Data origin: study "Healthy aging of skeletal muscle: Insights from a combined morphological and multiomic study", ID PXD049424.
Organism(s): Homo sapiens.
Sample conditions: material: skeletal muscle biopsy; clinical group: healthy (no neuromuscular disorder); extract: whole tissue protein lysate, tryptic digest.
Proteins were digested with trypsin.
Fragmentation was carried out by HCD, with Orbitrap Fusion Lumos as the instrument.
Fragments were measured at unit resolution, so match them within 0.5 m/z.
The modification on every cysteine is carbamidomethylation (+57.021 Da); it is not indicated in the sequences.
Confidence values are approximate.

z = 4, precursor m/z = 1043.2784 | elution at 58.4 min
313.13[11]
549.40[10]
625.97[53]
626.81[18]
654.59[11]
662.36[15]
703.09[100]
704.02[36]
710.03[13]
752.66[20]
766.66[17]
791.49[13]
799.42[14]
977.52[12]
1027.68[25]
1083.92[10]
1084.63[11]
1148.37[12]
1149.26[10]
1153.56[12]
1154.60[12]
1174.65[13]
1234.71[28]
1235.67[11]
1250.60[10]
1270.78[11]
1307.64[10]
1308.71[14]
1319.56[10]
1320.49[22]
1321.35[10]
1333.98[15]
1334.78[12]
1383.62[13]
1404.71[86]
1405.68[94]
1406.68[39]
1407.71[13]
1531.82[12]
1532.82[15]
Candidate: LQAVHLEGEKEIAIYQDDLEGDAQVPGPPTGVHASEISR with an M+1 precursor
Reliability: moderate
Lower-ranked matches: LQAVHLEGEKEIAIYQ(+0.98)DDLEGDAQVPGPPTGVHASEISR (very low)
Protein match: Myomesin-2 (MYOM2, P54296) | Organism: Homo sapiens | Measured neutral mass: 4169.084 Da (M+1 peak)
Peak annotations, assuming the first: b3 313.13, b5 549.40, y19^3 or y12^2 625.97, y13^2 654.59, y6 or b6 662.36, y14^2 703.09, b13^2 710.03, y15^2 752.66, b14^2 766.66, b7 791.49, y7 799.42, b9 977.52, b19^2 1083.92, b20^2 1148.37, y11 1153.56, b11 1234.71, b11 isotope 1235.67, y12 1250.60, y13 1307.64, y25^2 1319.56, b24^2 1333.98, b25^2 1383.62, y14 1404.71, y14 isotope 1405.68, b14 1531.82, y29^2 1532.82